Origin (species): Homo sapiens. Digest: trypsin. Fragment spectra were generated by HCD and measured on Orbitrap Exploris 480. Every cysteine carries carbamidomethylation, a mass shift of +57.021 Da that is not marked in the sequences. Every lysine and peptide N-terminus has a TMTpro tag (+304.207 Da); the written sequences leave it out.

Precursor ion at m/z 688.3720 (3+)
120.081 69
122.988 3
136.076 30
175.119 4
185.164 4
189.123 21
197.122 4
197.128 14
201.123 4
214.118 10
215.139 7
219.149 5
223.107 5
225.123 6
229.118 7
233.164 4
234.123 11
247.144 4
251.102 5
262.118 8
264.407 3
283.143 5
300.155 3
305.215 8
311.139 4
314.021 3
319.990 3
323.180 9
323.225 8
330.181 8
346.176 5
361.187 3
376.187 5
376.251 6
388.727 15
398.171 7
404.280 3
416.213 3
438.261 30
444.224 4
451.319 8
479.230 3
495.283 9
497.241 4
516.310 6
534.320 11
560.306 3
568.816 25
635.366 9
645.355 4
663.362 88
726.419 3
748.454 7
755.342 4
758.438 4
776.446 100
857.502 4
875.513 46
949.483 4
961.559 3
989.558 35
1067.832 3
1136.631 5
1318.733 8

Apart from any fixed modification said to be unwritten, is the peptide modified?
No, there is none to report.

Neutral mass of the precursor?
Using (m/z − 1.00728) × 3, the mass is 2062.094 Da.

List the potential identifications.
1) AGTELVNFLSYFVELG (0.99)

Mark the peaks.
120.081 (imm F), 136.076 (imm Y), 189.123 (y2), 201.123 (internal LS), 214.118 (internal VN), 219.149 (internal FV-CO), 223.107 (internal SY-CO), 229.118 (internal VE), 234.123 (internal NF-CO), 247.144 (internal FV), 251.102 (internal SY), 262.118 (internal NF), 283.143 (internal YF-CO), 300.155 (y3-H2O), 305.215 (intact tag), 311.139 (internal YF), 361.187 (internal VNF), 376.187 (internal FVE), 376.251 (b1), 398.171 (internal SYF), 497.241 (internal SYFV), 516.310 (b3-H2O), 534.320 (b3), 635.366 (a4), 645.355 (b4-H2O), 663.362 (b4), 748.454 (a5), 758.438 (b5-H2O), 776.446 (b5), 857.502 (b6-H2O), 875.513 (b6), 961.559 (a7), 989.558 (b7), 1136.631 (b8), 1318.733 (b10-H2O)

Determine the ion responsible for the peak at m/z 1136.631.
mz=1136.631; ion=b8; description=the first 8 residues (AGTELVNF), charge 1+

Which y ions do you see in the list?
y2.

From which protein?
Apolipoprotein A-II (APOA2, P02652), residues 79 to 94.

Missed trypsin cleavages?
Missed cleavages: none.